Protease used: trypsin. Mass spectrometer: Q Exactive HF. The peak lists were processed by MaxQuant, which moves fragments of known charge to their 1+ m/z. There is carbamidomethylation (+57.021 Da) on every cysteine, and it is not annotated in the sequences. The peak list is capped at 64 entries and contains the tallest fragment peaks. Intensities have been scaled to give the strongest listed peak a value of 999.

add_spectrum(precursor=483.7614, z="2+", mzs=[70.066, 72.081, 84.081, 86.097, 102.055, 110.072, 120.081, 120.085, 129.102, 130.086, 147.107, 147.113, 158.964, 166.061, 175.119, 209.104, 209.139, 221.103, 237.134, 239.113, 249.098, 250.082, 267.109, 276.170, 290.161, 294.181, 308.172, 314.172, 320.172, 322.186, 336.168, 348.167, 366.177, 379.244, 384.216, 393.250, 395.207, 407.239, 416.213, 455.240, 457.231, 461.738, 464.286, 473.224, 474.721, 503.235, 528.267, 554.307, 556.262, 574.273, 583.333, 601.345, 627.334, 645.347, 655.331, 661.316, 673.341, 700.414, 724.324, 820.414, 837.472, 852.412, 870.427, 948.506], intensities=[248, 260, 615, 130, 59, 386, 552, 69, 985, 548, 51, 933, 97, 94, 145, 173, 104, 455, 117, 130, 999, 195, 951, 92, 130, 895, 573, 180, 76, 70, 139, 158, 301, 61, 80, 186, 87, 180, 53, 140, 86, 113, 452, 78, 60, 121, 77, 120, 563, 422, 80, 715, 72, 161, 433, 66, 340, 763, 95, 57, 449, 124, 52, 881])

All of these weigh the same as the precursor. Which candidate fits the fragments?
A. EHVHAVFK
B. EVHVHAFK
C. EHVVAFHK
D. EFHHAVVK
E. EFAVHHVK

A
The counts of b and y ions that match are 13 for A, 7 for B, 7 for C, 3 for D and 3 for E.

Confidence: 0.99
What each peak is: 72.081 imm. V, 84.081 imm. K-NH3, 102.055 a1, 110.072 imm. H, 120.081 imm. F, 129.102 y1-H2O, 130.086 y1-NH3, 147.113 y1, 209.104 internal-HA, 209.139 internal-HV-CO, 237.134 internal-HV, 239.113 a2, 249.098 b2-H2O, 267.109 b2, 276.170 y2-H2O, 294.181 y2, 308.172 internal-VHA, 348.167 b3-H2O, 366.177 b3, 393.250 y3, 407.239 internal-VHAV, 455.240 internal-HAVF, 464.286 y4, 503.235 b4, 556.262 b5-H2O, 574.273 b5, 601.345 y5, 645.347 a6, 655.331 b6-H2O, 673.341 b6, 700.414 y6, 820.414 b7, 837.472 y7